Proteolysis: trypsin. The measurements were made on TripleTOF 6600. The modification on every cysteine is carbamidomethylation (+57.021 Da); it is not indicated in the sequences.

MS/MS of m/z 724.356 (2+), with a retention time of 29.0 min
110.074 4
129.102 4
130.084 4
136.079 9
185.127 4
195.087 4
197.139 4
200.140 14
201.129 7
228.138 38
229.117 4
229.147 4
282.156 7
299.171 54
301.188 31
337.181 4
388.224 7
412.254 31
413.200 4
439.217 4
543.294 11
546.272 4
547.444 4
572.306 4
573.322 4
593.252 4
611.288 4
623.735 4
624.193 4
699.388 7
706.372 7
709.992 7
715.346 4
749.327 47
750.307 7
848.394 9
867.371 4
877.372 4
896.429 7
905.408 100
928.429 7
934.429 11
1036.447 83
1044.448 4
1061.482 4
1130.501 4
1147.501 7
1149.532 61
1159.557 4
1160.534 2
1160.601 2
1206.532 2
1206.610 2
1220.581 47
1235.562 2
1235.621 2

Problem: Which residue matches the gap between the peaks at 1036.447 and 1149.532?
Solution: Subtraction gives 113.085, which matches the residue mass of leucine or isoleucine (L/I) (113.084).

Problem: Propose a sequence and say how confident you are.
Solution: NLALMGVSCNSPGK, confident

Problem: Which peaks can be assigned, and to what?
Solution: 129.102 is y1-H2O, 130.084 is y1-NH3, 185.127 is int. LA, 200.140 is a2, 228.138 is b2, 299.171 is b3, 301.188 is y3, 388.224 is y4, 412.254 is b4, 543.294 is b5, 699.388 is b7, 715.346 is precursor-H2O++, 749.327 is y7, 848.394 is y8, 905.408 is y9, 928.429 is b9-H2O, 1036.447 is y10, 1130.501 is b11-NH3, 1147.501 is b11, 1149.532 is y11, 1220.581 is y12